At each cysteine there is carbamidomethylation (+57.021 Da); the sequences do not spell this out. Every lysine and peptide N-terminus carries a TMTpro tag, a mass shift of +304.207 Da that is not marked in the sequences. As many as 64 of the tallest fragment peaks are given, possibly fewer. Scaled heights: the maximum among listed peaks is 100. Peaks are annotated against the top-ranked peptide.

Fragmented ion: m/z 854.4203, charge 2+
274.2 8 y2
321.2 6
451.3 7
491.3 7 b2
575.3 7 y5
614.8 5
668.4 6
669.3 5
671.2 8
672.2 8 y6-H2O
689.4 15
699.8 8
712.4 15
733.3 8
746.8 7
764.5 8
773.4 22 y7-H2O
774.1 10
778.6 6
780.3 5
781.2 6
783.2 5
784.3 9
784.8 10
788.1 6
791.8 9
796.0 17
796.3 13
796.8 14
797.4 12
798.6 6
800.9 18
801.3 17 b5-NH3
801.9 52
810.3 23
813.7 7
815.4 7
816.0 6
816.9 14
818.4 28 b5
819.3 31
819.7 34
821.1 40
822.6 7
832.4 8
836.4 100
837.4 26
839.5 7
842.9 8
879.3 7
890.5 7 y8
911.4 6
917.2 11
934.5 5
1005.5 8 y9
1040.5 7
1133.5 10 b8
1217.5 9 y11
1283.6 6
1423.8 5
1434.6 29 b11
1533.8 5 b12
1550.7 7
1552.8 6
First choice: GEPDDVTDSVDVR, 0.99
PTMs: only the fixed ones
Molecular formula: C64[13C]7H115N17[15N]2O29
Theoretical neutral mass: 1706.8284 Da
Mass error: -1.4 ppm
Share of listed intensity explained: 20%
Cleavages seen: 6 of 12
Precursor neutral mass: 1706.826 Da
Residues whose order the peaks leave open: G1-E2, P3-D4, V6-D8, S9-D11

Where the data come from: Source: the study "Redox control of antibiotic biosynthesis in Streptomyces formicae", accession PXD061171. Taxon: Streptomyces formicae. The digesting enzyme was trypsin. Instrument used: Orbitrap Eclipse. Fragmentation used: CID. Fragment m/z values are accurate only to about 0.5.